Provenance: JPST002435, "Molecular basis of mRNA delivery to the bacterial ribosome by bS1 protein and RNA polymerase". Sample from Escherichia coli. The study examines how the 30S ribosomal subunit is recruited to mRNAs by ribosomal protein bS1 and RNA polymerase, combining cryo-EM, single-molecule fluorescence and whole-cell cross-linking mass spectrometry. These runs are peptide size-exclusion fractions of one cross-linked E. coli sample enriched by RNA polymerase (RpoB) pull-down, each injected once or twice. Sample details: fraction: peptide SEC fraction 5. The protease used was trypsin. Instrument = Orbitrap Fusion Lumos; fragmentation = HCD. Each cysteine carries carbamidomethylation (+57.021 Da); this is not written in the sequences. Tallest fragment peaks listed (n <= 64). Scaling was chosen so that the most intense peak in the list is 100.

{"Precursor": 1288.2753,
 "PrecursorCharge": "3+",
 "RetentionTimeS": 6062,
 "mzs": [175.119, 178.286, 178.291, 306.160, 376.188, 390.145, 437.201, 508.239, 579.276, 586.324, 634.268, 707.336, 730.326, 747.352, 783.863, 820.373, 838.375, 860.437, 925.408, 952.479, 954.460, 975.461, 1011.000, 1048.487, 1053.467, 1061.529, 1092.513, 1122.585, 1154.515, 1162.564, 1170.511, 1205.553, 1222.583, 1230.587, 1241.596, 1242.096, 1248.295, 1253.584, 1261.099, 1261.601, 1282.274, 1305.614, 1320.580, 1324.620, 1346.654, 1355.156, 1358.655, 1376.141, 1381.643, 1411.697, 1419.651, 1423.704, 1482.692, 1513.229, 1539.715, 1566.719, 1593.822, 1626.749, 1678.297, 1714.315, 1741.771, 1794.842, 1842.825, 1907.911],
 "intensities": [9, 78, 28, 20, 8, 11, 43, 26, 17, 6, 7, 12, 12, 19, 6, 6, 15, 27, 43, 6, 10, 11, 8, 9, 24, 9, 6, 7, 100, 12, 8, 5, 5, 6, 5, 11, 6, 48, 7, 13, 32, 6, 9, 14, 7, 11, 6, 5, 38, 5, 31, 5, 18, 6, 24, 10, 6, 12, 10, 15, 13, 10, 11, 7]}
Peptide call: SGMNPFLLDSE(+14.02)DVFIDLLTDSGTGAVTQSMQAAMMR
Conf.: 80%
Assignments: y1 175.119; y2 306.160; int FID 376.188; b4 390.145; y3 437.201; y4 508.239; y5 579.276; int PFLLD 586.324; b6 634.268; y6 707.336; b7-NH3 730.326; b7 747.352; y7 838.375; b8 860.437; y8 925.408; b9 975.461; y9 1053.467; y21²⁺ 1092.513; y10 1154.515; b11 1205.553; y23²⁺ 1222.583; y11 1253.584; parent-H2O³⁺ 1282.274; b12 1320.580; y12 1324.620; y13 1381.643; b13 1419.651; y14 1482.692; y15 1539.715; b14 1566.719; y16 1626.749; y17 1741.771; b16 1794.842; y18 1842.825; b17 1907.911